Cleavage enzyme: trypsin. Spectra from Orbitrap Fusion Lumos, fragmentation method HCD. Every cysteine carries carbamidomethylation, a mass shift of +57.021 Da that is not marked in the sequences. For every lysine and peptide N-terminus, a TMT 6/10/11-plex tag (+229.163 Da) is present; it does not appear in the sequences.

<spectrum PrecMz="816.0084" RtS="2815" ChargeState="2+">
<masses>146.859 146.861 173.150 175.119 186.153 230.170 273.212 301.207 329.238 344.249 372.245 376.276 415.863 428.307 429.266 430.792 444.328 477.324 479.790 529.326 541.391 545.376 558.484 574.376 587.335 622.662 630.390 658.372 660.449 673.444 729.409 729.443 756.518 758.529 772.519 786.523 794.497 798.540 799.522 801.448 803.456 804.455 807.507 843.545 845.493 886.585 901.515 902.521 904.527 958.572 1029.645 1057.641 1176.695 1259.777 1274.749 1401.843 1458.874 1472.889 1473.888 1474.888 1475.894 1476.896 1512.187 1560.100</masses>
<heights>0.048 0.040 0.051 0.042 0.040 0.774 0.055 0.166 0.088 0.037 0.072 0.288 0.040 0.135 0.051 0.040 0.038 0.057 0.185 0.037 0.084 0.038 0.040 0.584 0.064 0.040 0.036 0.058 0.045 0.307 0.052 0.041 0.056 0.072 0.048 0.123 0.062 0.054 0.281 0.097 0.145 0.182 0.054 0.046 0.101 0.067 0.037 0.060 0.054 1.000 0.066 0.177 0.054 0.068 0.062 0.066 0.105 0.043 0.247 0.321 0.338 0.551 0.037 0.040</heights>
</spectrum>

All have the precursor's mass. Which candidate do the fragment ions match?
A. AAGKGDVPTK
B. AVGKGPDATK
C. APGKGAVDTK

A.

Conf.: 0.99
Fragment matches:
ion	m/z
cleaved tag	230.170
a1	273.212
b1	301.207
a2	344.249
b2	372.245
y1	376.276
b3	429.266
y2	477.324
b6^2	479.790
b7^2	529.326
y3	574.376
int(GKGD)	587.335
y8^2	630.390
y4	673.444
a4	758.529
b4	786.523
b5	843.545
y6	845.493
b6	958.572
a7	1029.645
b7	1057.641
y8	1259.777